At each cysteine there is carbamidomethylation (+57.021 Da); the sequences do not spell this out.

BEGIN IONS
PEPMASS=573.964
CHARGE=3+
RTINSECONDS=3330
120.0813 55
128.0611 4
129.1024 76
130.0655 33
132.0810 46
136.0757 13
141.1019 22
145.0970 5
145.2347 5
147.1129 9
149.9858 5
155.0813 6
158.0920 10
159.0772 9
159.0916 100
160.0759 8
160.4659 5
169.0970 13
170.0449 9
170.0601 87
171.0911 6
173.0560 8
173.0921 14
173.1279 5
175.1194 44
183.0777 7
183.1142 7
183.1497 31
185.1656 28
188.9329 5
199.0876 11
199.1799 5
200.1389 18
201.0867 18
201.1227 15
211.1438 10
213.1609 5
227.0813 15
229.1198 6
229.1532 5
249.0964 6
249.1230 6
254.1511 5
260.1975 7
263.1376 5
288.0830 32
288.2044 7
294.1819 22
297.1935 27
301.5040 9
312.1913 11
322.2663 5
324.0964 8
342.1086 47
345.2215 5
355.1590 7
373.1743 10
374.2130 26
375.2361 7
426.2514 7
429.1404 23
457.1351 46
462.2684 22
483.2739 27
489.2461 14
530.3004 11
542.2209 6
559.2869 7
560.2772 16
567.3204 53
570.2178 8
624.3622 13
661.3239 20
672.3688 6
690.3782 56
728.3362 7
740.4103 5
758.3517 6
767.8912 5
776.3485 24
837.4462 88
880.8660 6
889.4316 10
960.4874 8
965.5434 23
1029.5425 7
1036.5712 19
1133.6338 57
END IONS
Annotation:
- y1, 175.12
- y2, 288.20
- y3, 375.24
- y4, 462.27
- y6, 690.38
- y7, 837.45
- y8, 965.54
- y8 2+, 483.27
- y9, 1036.57
- y10, 1133.63
- y10 2+, 567.32
- y1-NH3, 158.09
- y6-H2O, 672.37
- GDD internal, 288.08
- PAK internal, 297.19
- PAKFD internal, 559.29
- immonium F, 120.08
- immonium W, 159.09
Best candidate: WGDDIPAKFDLSSLR - confident
Mods: none | Formula: C78H118N20O24 | Monoisotopic mass: 1718.8628 Da | Explained intensity: 39% | Cleavages seen: 9 of 14 | Species: Streptomyces peucetius | Residues whose order the peaks leave open: W1-I5, D10-L11

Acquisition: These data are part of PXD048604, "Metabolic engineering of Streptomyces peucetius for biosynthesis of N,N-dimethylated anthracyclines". Species: Streptomyces peucetius subsp. caesius. The industrial Streptomyces peucetius strain G001 was engineered with aclarubicin and rhodomycin pathway genes and a dnrS deletion to produce N,N-dimethylated anthracyclines. Label-free quantitative proteomics of the engineered strain MAG304, grown in E1 medium and harvested after 2, 3 or 4 days, was used to check whether the P450 DoxA is abundant enough. Digestion was done with trypsin. MS instrument: Q Exactive HF | fragmentation: HCD.